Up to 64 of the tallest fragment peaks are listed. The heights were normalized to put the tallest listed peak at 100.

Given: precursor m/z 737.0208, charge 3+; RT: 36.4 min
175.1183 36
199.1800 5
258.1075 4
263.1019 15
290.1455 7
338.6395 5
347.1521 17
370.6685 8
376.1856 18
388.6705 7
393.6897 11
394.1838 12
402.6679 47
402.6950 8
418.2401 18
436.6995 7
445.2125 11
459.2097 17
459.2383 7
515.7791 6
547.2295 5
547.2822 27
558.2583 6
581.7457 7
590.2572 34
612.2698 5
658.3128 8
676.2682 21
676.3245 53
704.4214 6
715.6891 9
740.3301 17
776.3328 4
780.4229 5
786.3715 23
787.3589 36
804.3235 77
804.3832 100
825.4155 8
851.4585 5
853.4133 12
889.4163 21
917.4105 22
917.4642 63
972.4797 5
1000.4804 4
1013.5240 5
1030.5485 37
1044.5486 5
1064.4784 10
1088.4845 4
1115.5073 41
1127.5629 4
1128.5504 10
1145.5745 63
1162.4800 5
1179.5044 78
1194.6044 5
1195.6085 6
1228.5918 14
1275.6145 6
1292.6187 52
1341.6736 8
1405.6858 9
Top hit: M(ox)QRDEQIFDLIQEEKDR [almost certain]
Cleavages seen: 13 of 16; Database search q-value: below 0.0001; Source protein: Serine hydroxymethyltransferase (glyA, A5FEF4); Location: 1-17; Taxon: Flavobacterium johnsoniae; Measured neutral mass: 2208.041 Da; Order not shown by the fragments: M1-D4
Explained peaks: y1 at 175.1183 | internal-EQ at 258.1075 | internal-FD at 263.1019 | y2 at 290.1455 | b5++ at 338.6395 | internal-IFD at 376.1856 | y6-H2O++ at 393.6897 | y6-NH3++ at 394.1838 | b6++ at 402.6679 | y6++ at 402.6950 | y3 at 418.2401 | b7++ at 459.2097 | y7++ at 459.2383 | y8++ at 515.7791 | b4 at 547.2295 | y4 at 547.2822 | b9-NH3++ at 581.7457 | b9++ at 590.2572 | b5-CH4SO at 612.2698 | y5-H2O at 658.3128 | b5 at 676.2682 | y5 at 676.3245 | p-CH4SO+++ at 715.6891 | b6-CH4SO at 740.3301 | a6 at 776.3328 | y6-H2O at 786.3715 | y6-NH3 at 787.3589 | b6 at 804.3235 | y6 at 804.3832 | b7-CH4SO at 853.4133 | a7 at 889.4163 | b7 at 917.4105 | y7 at 917.4642 | b8-CH4SO at 1000.4804 | y8-NH3 at 1013.5240 | y8 at 1030.5485 | b8 at 1064.4784 | b9-CH4SO at 1115.5073 | y9-H2O at 1127.5629 | y9-NH3 at 1128.5504 | y9 at 1145.5745 | b9-NH3 at 1162.4800 | b9 at 1179.5044 | b10-CH4SO at 1228.5918 | y10-NH3 at 1275.6145 | b11-CH4SO at 1341.6736 | b11 at 1405.6858

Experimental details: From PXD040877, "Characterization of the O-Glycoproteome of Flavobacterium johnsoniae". Sample organism: Flavobacterium johnsoniae UW101. Sample details: strain: UW101; extract: SDS-PAGE gel bands, trypsin digest. Protease for the digest: trypsin. The instrument was Orbitrap Fusion Lumos.